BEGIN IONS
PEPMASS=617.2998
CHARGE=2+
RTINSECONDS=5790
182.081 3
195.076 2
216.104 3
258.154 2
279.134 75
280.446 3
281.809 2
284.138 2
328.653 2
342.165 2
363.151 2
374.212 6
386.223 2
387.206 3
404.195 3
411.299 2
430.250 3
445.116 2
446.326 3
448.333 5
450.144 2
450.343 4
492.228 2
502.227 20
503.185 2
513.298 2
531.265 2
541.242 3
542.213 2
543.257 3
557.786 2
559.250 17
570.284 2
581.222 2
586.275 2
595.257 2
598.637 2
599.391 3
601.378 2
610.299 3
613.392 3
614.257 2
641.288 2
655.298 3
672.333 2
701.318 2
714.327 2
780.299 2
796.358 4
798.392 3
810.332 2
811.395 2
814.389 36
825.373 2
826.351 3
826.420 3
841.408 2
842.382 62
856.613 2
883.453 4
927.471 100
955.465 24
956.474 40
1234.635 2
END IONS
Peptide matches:
1. TREDGPWIPY - 0.99
Mass error: +2.0 ppm
Share of listed intensity explained: 68%
Bond coverage: 7 of 9
Precursor neutral mass: 1232.585 Da
Specificity: one end was not made by the enzyme
Order not fixed by the main ion series: T1-R2, E3-D4
Peak identities:
y1: 182.08
b2: 258.15
y2: 279.13
internal PW: 284.14
b6^2+: 328.65
b4: 502.23
b5-18: 541.24
b5: 559.25
a7: 814.39
b7: 842.38
a8: 927.47
b8: 955.47

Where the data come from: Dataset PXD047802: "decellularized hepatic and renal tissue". Material from Mus musculus was analysed. Decellularized scaffolds extracted with 4% CHAPS buffer, urea, on-filter (FASP) trypsin digestion, ZipTip C18 desalting; nanoHPLC 90 min 2–44% acetonitrile gradient on Impact II ESI-QTOF, label-free quantification. The proteins had been digested by trypsin. Measured on impact II.